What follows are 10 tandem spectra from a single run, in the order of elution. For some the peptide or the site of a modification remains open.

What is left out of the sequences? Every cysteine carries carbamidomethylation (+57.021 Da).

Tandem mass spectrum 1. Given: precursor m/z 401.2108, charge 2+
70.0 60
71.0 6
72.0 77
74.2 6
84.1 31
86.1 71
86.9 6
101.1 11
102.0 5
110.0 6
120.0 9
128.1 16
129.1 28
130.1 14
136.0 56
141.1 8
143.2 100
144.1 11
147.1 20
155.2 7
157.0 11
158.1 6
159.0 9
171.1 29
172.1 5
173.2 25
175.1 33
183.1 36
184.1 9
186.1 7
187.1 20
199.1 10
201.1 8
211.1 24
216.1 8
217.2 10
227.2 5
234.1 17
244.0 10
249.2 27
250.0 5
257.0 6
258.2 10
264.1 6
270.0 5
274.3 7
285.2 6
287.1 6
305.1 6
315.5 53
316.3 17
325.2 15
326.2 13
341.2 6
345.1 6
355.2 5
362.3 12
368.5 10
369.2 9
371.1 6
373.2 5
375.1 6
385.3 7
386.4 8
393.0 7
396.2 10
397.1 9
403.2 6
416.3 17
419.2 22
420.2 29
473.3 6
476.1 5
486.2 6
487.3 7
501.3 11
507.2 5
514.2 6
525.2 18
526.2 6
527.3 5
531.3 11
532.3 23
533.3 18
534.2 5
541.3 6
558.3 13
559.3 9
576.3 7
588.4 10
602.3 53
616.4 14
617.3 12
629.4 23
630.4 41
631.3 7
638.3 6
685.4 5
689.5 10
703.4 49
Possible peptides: no reliable match
Measured neutral mass: 800.407 Da

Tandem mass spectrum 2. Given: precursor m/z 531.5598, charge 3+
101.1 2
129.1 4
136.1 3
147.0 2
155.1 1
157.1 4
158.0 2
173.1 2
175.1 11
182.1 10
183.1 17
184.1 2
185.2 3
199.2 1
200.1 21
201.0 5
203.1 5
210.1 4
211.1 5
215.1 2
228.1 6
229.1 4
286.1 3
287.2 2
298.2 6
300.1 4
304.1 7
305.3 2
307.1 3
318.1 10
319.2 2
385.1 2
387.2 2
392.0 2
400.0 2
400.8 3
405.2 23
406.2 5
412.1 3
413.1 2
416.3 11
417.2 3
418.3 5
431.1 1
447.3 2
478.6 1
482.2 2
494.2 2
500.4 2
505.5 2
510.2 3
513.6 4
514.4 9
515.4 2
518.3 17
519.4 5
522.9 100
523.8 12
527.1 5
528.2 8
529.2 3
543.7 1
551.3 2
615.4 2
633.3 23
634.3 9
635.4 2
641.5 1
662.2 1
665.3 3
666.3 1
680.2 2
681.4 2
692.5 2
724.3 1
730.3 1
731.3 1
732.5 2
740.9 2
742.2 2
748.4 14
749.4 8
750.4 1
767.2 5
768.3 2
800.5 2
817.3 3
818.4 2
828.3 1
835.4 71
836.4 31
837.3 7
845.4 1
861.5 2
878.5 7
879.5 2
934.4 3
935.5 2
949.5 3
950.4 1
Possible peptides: no confident match
Measured neutral mass: 1591.658 Da

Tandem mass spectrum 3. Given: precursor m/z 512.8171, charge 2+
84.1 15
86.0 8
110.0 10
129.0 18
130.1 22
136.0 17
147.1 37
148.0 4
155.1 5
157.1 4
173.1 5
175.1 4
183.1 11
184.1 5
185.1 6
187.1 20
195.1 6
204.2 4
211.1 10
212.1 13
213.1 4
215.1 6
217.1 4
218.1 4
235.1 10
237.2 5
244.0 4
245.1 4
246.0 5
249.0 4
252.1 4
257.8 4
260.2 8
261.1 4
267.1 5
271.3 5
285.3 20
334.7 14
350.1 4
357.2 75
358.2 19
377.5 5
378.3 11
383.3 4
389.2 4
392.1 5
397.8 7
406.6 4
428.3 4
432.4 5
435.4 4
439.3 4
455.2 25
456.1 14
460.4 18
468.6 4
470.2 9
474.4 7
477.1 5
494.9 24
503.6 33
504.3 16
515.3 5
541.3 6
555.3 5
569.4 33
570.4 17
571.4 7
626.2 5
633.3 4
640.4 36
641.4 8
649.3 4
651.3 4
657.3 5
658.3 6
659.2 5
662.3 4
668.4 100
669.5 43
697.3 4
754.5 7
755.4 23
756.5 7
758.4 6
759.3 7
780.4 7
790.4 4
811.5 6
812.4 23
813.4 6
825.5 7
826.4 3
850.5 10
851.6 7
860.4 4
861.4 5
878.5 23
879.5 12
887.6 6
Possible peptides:
1) RGQQVVPLK (0.85)
Calculated mass: 1023.6189 Da | Precursor error: +0.7 ppm | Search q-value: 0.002 | Measured neutral mass: 1023.620 Da
Matched peaks: y1 at 147.1, y2 at 260.2, y3 at 357.2, y5 at 555.3, y7 at 811.5, b4 at 470.2, b5 at 569.4, b5^2 at 285.3, b6 at 668.4, b6^2 at 334.7, b8 at 878.5, y1-NH3 at 130.1, y4-NH3 at 439.3, b6-NH3 at 651.3, b8-NH3 at 861.4, a1 or y1-H2O at 129.0, a8 or y8-H2O at 850.5, p-H2O^2 at 503.6, imm L/I at 86.0, y3 13C at 358.2, b6 13C at 669.5, b8 13C at 879.5

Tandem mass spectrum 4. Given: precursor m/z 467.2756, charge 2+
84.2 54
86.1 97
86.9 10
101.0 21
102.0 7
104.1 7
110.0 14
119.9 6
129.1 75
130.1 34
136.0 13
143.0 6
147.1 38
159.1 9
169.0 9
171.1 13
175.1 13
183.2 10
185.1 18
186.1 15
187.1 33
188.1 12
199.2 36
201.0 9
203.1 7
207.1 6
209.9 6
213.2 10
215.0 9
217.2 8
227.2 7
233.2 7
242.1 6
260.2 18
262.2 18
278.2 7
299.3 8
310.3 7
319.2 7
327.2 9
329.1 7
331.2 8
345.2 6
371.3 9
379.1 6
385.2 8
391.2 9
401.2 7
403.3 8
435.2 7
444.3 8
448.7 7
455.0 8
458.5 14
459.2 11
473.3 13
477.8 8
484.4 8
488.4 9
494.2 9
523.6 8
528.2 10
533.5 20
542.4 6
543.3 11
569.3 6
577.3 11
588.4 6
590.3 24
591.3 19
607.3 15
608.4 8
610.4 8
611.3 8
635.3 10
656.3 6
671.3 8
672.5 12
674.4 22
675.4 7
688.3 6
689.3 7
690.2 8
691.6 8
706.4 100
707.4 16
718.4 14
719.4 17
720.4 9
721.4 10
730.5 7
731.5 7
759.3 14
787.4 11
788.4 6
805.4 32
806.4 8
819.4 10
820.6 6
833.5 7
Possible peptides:
1) KVVLDTMK (0.98)
Calculated mass: 932.5365 Da | Precursor error: +0.2 ppm | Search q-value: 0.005 | Measured neutral mass: 932.537 Da
Matched peaks: y1 at 147.1, y2 at 278.2, y3 at 379.1, y4 at 494.2, y5 at 607.3, y6 at 706.4, y7 at 805.4, b3 at 327.2, b6 at 656.3, b7 at 787.4, y1-H2O at 129.1, y2-H2O at 260.2, y5-NH3 at 590.3, y6-NH3 at 689.3, b3-NH3 at 310.3, a1 at 101.0, a3 at 299.3, p-H2O^2 at 458.5, imm L/I at 86.1, imm M at 104.1, y6 13C at 707.4, y7 13C at 806.4

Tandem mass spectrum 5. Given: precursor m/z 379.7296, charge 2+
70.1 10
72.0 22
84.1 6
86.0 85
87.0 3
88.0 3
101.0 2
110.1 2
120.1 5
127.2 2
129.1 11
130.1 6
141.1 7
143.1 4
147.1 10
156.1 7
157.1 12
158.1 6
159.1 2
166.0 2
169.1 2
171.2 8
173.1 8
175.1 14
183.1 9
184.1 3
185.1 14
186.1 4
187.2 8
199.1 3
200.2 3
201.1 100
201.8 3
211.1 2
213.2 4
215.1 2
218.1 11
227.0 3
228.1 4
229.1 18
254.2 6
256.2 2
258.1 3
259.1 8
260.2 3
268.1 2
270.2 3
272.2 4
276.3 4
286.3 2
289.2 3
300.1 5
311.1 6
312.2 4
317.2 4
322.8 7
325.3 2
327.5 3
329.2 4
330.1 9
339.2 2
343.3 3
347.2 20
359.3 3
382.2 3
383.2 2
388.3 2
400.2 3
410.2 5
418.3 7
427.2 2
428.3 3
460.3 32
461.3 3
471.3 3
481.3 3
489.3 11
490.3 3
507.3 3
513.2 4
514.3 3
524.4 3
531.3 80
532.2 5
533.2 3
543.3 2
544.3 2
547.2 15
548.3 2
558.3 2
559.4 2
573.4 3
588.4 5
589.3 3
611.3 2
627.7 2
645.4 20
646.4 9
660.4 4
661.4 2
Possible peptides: none found
Measured neutral mass: 757.445 Da

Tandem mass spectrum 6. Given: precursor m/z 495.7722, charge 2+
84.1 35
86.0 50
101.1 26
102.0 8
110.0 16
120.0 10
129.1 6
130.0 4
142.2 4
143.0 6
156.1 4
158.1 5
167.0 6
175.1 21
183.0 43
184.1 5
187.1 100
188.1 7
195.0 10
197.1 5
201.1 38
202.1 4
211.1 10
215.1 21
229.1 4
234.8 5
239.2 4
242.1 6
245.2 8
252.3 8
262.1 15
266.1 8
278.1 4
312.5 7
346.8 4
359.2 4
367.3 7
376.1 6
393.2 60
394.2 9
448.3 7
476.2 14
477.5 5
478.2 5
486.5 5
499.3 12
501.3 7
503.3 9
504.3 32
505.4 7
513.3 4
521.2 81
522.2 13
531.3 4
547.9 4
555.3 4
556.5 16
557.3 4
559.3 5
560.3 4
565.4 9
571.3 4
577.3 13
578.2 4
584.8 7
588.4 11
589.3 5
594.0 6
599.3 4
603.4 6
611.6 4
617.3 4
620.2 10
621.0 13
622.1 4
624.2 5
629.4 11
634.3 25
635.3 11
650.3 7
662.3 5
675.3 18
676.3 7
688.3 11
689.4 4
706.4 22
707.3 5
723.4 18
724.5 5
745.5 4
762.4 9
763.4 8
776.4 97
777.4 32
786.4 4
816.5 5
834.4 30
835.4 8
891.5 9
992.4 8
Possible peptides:
1) VGAEFQALR (0.90)
Calculated mass: 989.5294 Da | Precursor error: +0.4 ppm | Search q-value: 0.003 | Measured neutral mass: 989.530 Da
Matched peaks: y1 at 175.1, y3 at 359.2, y5 at 634.3, y7 at 834.4, y8 at 891.5, b5 at 504.3, y1-NH3 at 158.1, y5-NH3 at 617.3, y6-H2O at 745.5, a2 at 129.1, a5 at 476.2, a7 at 675.3, imm L/I at 86.0, imm F at 120.0, b5 13C at 505.4, y5 13C at 635.3, y7 13C at 835.4

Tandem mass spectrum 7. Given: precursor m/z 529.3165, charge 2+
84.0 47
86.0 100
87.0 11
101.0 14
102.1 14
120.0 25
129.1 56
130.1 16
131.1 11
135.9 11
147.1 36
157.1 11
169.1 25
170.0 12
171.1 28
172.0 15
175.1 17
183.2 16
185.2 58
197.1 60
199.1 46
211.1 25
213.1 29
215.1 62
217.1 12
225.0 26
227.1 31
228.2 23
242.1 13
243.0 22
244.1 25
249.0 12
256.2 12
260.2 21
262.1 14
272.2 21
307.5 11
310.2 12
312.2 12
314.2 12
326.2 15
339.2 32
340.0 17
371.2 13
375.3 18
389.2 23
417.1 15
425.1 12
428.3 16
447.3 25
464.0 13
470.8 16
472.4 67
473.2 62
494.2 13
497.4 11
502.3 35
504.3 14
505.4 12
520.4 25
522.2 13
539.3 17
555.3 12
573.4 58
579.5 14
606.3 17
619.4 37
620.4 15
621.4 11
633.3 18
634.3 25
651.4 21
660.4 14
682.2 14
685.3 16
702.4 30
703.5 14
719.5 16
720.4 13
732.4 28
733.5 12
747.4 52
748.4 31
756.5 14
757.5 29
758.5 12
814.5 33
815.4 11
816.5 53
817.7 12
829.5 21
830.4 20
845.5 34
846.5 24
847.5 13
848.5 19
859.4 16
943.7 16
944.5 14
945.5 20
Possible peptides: no confident match
Measured neutral mass: 1056.618 Da

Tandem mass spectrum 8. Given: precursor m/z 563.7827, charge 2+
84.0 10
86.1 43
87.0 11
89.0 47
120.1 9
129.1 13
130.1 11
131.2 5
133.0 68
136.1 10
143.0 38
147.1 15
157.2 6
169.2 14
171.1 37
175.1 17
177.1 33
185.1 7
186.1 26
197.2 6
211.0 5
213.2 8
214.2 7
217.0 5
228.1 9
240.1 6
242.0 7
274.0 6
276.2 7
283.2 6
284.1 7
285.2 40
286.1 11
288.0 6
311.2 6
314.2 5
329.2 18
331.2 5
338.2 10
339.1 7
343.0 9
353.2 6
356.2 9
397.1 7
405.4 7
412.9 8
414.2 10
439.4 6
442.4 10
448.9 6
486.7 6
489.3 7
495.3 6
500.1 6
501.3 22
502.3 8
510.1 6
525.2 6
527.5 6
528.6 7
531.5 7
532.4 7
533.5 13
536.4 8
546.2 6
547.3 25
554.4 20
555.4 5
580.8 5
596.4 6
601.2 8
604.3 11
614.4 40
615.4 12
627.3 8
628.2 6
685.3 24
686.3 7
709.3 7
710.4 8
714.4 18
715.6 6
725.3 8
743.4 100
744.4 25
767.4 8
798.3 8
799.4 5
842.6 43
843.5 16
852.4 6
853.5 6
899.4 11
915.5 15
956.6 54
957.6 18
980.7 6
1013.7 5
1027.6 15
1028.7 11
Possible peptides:
1) LNTIMDYTR (0.90)
Calculated mass: 1125.5488 Da | Precursor error: +1.8 ppm | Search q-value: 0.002 | Measured neutral mass: 1125.551 Da
Matched peaks: y1 at 175.1, y2 at 276.2, y3 at 439.4, y4 at 554.4, y5 at 685.3, y6 at 798.3, y7 at 899.4, b2 at 228.1, b3 at 329.2, b4 at 442.4, y1-H2O at 157.2, b2-NH3 at 211.0, b3-H2O at 311.2, imm Y at 136.1, y5 13C at 686.3

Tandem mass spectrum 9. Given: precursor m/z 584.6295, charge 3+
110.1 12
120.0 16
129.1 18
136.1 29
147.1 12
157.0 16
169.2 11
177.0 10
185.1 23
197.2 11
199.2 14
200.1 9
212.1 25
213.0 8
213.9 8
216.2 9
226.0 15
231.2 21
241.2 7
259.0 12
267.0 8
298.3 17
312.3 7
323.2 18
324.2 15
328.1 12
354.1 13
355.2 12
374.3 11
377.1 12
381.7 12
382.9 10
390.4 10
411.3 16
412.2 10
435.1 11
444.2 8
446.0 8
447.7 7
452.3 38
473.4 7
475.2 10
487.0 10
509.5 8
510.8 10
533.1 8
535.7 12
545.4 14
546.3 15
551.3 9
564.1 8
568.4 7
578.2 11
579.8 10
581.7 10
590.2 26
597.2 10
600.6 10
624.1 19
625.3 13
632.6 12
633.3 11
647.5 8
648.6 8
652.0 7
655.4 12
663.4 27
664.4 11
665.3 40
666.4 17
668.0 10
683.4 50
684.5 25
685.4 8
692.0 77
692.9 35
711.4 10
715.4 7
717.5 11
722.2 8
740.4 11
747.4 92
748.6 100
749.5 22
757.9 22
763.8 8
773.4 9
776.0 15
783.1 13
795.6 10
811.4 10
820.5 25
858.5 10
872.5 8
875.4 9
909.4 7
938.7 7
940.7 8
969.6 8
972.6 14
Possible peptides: none found
Measured neutral mass: 1750.867 Da

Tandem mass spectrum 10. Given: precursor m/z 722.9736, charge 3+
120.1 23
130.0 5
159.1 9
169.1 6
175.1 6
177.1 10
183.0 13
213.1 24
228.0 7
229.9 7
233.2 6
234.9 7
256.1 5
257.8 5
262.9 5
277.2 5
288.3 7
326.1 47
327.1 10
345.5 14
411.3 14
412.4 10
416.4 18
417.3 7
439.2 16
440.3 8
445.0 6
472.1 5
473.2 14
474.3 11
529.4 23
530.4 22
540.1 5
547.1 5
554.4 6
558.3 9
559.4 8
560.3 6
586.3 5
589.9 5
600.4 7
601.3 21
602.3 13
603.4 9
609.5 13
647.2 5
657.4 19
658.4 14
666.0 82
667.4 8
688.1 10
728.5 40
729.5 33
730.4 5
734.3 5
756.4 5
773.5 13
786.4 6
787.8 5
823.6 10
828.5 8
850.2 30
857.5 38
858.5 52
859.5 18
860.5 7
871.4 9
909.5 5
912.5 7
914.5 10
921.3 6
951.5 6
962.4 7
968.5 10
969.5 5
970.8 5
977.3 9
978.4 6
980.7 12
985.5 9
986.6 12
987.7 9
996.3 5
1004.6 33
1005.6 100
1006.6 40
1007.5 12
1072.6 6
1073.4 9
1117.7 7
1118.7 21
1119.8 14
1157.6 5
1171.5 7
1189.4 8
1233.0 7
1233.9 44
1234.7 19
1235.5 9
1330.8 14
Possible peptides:
1) FMHMFQSSWNDFADFEK (0.90)
Calculated mass: 2165.8975 Da | Precursor error: +0.7 ppm | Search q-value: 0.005 | Measured neutral mass: 2165.899 Da
Matched peaks: y5 at 609.5, y6 at 756.4, y7 at 871.4, y8 at 985.5, y9 at 1171.5, y9^2 at 586.3, b3 at 416.4, b4 at 547.1, b7 at 909.5, b8 at 996.3, y12-H2O^2 at 728.5, imm F at 120.1, imm W at 159.1, b3 13C at 417.3

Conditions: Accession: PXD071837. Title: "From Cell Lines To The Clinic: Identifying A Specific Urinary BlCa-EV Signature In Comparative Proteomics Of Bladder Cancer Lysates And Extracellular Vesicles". The sample comes from Homo sapiens. Digestion was done with trypsin. MS instrument: Orbitrap Eclipse | fragmentation: HCD. Low-resolution MS/MS; allow 0.5 m/z on fragment masses.